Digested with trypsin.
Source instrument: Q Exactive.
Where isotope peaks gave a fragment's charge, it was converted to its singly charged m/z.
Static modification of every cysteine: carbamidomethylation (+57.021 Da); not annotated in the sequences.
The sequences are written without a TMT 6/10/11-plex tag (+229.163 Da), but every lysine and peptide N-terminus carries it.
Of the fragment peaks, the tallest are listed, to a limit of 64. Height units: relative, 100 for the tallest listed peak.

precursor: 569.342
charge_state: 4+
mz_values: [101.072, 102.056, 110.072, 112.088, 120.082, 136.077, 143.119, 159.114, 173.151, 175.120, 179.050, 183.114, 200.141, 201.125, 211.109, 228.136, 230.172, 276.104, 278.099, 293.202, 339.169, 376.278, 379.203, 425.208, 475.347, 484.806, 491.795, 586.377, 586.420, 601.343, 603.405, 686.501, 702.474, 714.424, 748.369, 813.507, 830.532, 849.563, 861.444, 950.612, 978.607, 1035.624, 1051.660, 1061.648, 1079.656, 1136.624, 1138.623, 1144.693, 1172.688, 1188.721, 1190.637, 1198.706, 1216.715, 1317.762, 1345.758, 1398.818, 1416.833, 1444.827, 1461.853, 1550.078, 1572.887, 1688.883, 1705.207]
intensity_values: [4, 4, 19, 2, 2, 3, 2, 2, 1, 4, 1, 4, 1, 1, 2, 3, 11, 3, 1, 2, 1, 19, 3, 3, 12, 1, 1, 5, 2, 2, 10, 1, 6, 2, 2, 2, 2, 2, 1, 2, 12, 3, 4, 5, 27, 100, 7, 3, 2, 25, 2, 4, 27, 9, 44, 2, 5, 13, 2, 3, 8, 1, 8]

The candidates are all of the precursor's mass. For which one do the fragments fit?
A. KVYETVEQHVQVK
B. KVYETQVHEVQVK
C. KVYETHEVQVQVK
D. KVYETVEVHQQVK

Option C.

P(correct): 0.99
Fragment assignments: 376.278 -> y1 +K; 475.347 -> y2 +V; 603.405 -> y3 +Q; 702.474 -> y4 +V; 830.532 -> y5 +Q; 686.501 -> b2 +KV; 849.563 -> b3 +Y; 978.607 -> b4 +E; 1079.656 -> b5 +T; 1216.715 -> b6 +H; 1345.758 -> b7 +E; 1444.827 -> b8 +V; 1572.887 -> b9 +Q; 586.377 -> y3-NH3; 813.507 -> y5-NH3; 1061.648 -> b5-H2O; 1198.706 -> b6-H2O; 950.612 -> a4; 1051.660 -> a5; 1188.721 -> a6; 1317.762 -> a7; 1416.833 -> a8; 200.141 -> int(VQ-CO); 228.136 -> int(VQ); 101.072 -> imm. Q; 102.056 -> imm. E; 110.072 -> imm. H; 136.077 -> imm. Y; 230.172 -> tag ion